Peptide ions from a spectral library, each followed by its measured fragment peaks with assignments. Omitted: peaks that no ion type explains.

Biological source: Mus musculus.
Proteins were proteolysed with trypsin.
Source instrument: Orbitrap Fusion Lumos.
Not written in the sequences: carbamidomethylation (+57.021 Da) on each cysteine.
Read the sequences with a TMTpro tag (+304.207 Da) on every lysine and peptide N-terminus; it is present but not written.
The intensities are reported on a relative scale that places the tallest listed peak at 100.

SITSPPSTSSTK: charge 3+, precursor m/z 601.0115
264.134[9.3] [int(SPP-H2O)]
282.145[9.1] [int(SPP)]
305.214[45.8] [intact tag]
392.246[35.8] [b1]
451.319[54.2] [y1]
477.335[7.3] [a2]
505.330[32.3] [b2]
552.367[35.6] [y2]
588.367[27.3] [b3-H2O]
606.378[46.3] [b3]
639.399[29.7] [y3]
665.414[18.8] [a4]
675.399[93.5] [b4-H2O]
693.409[100.0] [b4]
726.430[25.0] [y4]
772.451[6.5] [b5-H2O]
827.477[9.1] [y5]
914.509[9.9] [y6]
1011.562[18.1] [y7]
1108.615[21.5] [y8]
Chance of being right: 99%